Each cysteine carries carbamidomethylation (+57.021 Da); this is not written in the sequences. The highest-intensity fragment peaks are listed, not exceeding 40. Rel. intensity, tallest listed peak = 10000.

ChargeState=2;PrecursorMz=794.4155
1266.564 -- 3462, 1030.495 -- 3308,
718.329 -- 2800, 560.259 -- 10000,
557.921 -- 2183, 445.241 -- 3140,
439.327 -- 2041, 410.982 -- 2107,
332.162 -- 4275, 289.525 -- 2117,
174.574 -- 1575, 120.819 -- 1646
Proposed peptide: AIM[+15.9949]ILEDIIPQCR
Est. probability: 0.90
Intensity explained: 54%
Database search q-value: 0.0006
Source protein: BDBT FKBP like N-terminal domain-containing protein (GSPATT00002579001, A0DQ62)
Residues: 245-257
Observed mass: 1586.816 Da
Fragment assignments: y4 at 560.259, y8 at 1030.495, b3 at 332.162, b4 at 445.241

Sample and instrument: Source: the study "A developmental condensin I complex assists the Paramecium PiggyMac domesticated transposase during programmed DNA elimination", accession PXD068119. Derived from Paramecium tetraurelia. The sample was digested using trypsin. Spectra were acquired on timsTOF Pro 2.